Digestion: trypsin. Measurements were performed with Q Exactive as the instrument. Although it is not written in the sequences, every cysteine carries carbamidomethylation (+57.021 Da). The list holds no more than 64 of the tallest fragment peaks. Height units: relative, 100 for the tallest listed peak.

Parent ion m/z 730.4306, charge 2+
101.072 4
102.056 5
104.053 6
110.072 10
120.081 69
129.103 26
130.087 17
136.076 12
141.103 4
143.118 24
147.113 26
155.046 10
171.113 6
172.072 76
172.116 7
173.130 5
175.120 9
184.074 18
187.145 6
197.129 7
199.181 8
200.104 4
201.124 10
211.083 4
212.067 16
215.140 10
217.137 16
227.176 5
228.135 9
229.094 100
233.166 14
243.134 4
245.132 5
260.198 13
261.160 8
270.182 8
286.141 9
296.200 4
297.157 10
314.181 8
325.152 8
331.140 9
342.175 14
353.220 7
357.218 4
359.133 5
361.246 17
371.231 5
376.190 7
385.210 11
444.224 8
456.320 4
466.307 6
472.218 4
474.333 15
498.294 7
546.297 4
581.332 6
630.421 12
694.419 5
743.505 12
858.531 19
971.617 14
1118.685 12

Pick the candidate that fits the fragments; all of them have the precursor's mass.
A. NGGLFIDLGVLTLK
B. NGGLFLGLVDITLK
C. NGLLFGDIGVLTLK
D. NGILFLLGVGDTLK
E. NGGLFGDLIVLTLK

A, peptide NGGLFIDLGVLTLK.

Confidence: 0.99
Fragment assignments: 120.081 [immonium F] | 129.103 [y1-H2O] | 130.087 [y1-NH3] | 143.118 [int. GL-CO] | 147.113 [y1] | 155.046 [b2-NH3] | 171.113 [int. GL] | 172.072 [b2] | 187.145 [int. LT-CO] | 197.129 [int. LT-H2O] | 211.083 [b3-H2O] | 212.067 [b3-NH3] | 215.140 [int. LT] | 228.135 [int. GGL] | 229.094 [b3] | 233.166 [int. LF-CO] | 260.198 [y2] | 261.160 [int. LF] | 270.182 [int. LGV] | 286.141 [int. DLG] | 314.181 [a4] | 325.152 [b4-NH3] | 342.175 [b4] | 361.246 [y3] | 371.231 [int. GVLT] | 376.190 [int. FID] | 385.210 [int. DLGV] | 456.320 [y4-H2O] | 472.218 [b5-NH3] | 474.333 [y4] | 630.421 [y6] | 743.505 [y7] | 858.531 [y8] | 971.617 [y9] | 1118.685 [y10]